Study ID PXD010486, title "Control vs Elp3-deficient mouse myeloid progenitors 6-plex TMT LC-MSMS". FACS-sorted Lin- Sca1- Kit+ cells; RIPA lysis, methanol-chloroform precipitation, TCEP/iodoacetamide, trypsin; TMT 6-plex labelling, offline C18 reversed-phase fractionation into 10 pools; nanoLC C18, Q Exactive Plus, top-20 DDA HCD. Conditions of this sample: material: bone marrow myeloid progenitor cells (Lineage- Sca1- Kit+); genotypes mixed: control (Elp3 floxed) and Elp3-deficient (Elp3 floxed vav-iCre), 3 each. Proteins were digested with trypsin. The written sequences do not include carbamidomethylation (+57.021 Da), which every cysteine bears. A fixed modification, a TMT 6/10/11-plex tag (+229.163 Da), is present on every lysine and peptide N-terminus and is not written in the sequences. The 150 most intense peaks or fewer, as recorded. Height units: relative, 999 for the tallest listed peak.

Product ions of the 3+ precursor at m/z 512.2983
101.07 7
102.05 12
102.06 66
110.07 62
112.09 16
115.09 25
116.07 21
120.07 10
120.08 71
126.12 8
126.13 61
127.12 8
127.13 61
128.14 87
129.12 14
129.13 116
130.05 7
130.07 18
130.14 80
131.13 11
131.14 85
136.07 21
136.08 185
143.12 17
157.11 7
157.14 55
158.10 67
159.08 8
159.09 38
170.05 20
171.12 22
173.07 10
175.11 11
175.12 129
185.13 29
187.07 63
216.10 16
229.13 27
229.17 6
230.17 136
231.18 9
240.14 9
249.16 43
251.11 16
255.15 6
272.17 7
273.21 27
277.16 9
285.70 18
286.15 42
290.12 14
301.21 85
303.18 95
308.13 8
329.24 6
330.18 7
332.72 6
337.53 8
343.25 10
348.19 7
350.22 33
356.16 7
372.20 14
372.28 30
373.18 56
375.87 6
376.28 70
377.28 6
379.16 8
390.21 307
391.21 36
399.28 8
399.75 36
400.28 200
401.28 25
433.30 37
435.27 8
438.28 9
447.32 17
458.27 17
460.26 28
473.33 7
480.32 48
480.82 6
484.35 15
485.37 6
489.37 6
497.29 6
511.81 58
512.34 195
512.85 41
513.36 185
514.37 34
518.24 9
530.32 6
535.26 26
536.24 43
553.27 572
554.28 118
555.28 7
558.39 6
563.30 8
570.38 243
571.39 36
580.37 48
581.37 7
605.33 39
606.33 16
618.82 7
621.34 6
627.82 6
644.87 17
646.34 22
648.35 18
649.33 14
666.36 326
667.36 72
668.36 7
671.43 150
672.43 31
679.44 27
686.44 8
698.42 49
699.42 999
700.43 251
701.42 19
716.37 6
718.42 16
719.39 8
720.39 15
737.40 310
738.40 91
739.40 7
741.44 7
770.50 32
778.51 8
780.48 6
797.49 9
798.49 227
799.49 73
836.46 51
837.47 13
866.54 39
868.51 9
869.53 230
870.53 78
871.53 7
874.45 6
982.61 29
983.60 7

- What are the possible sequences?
  AVLGEVALYSGAR (almost certain)

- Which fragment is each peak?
  126.12 -> tag reporter | 126.13 -> tag reporter | 127.13 -> tag reporter | 128.14 -> tag reporter | 129.13 -> tag reporter | 130.14 -> tag reporter | 131.13 -> tag reporter | 131.14 -> tag reporter | 136.08 -> immonium Y | 157.11 -> y1-H2O | 187.07 -> int. GE | 229.13 -> y2-NH3 | 230.17 -> tag ion | 231.18 -> tag ion 13C | 273.21 -> a1 | 286.15 -> y3-NH3 | 301.21 -> b1 | 303.18 -> y3 | 308.13 -> int. YSG | 348.19 -> int. ALY | 372.20 -> y4-H2O | 372.28 -> a2 | 373.18 -> y4-NH3 | 379.16 -> int. YSGA | 390.21 -> y4 | 391.21 -> y4 13C | 400.28 -> b2 | 401.28 -> b2 13C | 485.37 -> a3 | 535.26 -> y5-H2O | 536.24 -> y5-NH3 | 553.27 -> y5 | 554.28 -> y5 13C | 555.28 -> y5 13C2 | 570.38 -> b4 | 571.39 -> b4 13C | 648.35 -> y6-H2O | 649.33 -> y6-NH3 | 666.36 -> y6 | 667.36 -> y6 13C | 668.36 -> y6 13C2 | 671.43 -> a5 | 672.43 -> a5 13C | 699.42 -> b5 | 700.43 -> b5 13C | 737.40 -> y7 | 738.40 -> y7 13C | 739.40 -> y7 13C2 | 770.50 -> a6 | 780.48 -> b6-H2O | 798.49 -> b6 | 799.49 -> b6 13C | 836.46 -> y8 | 837.47 -> y8 13C | 869.53 -> b7 | 870.53 -> b7 13C | 982.61 -> b8

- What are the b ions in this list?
  b1, b2, b4, b5, b6, b7 and b8.